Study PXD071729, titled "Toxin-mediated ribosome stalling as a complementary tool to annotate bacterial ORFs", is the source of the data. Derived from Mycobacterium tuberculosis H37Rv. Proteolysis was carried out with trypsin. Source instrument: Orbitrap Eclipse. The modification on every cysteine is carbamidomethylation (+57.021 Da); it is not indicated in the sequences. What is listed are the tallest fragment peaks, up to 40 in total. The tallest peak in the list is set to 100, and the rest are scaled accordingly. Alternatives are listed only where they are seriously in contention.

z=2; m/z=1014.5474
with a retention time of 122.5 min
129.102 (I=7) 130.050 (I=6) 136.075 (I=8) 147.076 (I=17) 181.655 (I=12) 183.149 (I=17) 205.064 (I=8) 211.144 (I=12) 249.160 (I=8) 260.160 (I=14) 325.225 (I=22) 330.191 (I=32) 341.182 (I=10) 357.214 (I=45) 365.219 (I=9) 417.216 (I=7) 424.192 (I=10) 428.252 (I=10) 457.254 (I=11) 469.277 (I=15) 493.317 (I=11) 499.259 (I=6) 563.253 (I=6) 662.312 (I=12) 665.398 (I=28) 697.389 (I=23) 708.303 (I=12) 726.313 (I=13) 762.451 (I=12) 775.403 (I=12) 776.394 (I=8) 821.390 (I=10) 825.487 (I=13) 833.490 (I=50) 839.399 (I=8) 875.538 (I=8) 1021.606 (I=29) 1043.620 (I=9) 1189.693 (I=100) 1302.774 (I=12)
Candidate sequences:
1. YLM[+15.9949]GSSALPAPVKPTAAPLQ, probability 0.99
Mods: oxidation on M3
Elemental formula: C92H150N22O27S
Matched intensity: 69%
Cleavages seen: 10 of 19
Protein: Glutamate synthase [NADPH] small chain (gltD, P9WN19)
Species: Mycobacterium tuberculosis
Assigned peaks: 130.050 y1-NH3+; 136.075 imm Y; 147.076 y1+; 183.149 LP-CO internal; 205.064 M[+15.9949]G internal; 211.144 LP internal; 249.160 a2+; 260.160 y2+; 325.225 PVK internal; 341.182 PTAA internal; 357.214 y3+; 365.219 PAPV internal; 417.216 b4-CH4SO+; 424.192 b3+; 428.252 y4+; 493.317 PAPVK internal; 662.312 b7-CH4SO+; 697.389 y7+; 708.303 b7-H2O+; 726.313 b7+; 775.403 b8-CH4SO+; 821.390 b8-H2O+; 825.487 y8+; 839.399 b8+; 1021.606 y10+; 1189.693 y12+; 1302.774 y13+